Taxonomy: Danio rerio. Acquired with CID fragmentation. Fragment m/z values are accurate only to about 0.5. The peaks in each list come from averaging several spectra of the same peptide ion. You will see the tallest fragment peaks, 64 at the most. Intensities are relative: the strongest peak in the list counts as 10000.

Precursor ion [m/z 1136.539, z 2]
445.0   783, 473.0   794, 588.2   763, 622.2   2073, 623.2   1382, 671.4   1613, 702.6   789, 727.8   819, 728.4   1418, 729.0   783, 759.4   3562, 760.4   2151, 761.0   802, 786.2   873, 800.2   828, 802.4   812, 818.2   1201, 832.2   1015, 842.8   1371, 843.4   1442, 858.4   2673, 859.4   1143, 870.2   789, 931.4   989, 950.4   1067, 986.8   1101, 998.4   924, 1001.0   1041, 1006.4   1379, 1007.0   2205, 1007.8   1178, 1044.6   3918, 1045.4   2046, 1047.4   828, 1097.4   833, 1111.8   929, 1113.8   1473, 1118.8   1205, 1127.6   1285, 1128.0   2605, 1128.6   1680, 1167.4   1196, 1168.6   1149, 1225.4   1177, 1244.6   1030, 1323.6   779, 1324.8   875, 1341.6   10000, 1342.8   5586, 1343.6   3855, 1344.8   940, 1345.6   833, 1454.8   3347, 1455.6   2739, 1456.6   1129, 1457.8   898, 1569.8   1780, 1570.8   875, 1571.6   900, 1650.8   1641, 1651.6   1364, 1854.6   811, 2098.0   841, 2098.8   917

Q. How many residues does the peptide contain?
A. 19 residues in total.

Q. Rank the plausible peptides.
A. MEIVDDDIPSLWVHGFQDR
Confidence in the match: firm, 99%

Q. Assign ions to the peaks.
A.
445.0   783 [n/a], 473.0   794 [n/a], 588.2   763 [b5], 622.2   2073 [y5], 623.2   1382 [n/a], 671.4   1613 [y11++], 702.6   789 [n/a], 727.8   819 [y12++], 728.4   1418 [n/a], 729.0   783 [n/a], 759.4   3562 [y6], 760.4   2151 [y6 13C], 761.0   802 [n/a], 786.2   873 [n/a], 800.2   828 [b7-H2O], 802.4   812 [n/a], 818.2   1201 [b7], 832.2   1015 [n/a], 842.8   1371 [n/a], 843.4   1442 [y14++], 858.4   2673 [y7], 859.4   1143 [y7 13C], 870.2   789 [n/a], 931.4   989 [b8], 950.4   1067 [n/a], 986.8   1101 [n/a], 998.4   924 [n/a], 1001.0   1041 [n/a], 1006.4   1379 [n/a], 1007.0   2205 [n/a], 1007.8   1178 [n/a], 1044.6   3918 [y8], 1045.4   2046 [y8 13C], 1047.4   828 [n/a], 1097.4   833 [b10-H2O], 1111.8   929 [n/a], 1113.8   1473 [n/a], 1118.8   1205 [n/a], 1127.6   1285 [precursor-H2O++], 1128.0   2605 [n/a], 1128.6   1680 [n/a], 1167.4   1196 [n/a], 1168.6   1149 [n/a], 1225.4   1177 [n/a], 1244.6   1030 [y10], 1323.6   779 [y11-H2O], 1324.8   875 [n/a], 1341.6   10000 [y11], 1342.8   5586 [n/a], 1343.6   3855 [n/a], 1344.8   940 [n/a], 1345.6   833 [n/a], 1454.8   3347 [y12], 1455.6   2739 [n/a], 1456.6   1129 [n/a], 1457.8   898 [n/a], 1569.8   1780 [y13], 1570.8   875 [y13 13C], 1571.6   900 [n/a], 1650.8   1641 [b14], 1651.6   1364 [n/a], 1854.6   811 [n/a], 2098.0   841 [b18], 2098.8   917 [b18 13C]

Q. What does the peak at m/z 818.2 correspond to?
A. The ion b7 gives the peak at m/z 818.2; it corresponds to the first 7 residues (MEIVDDD), charge 1+.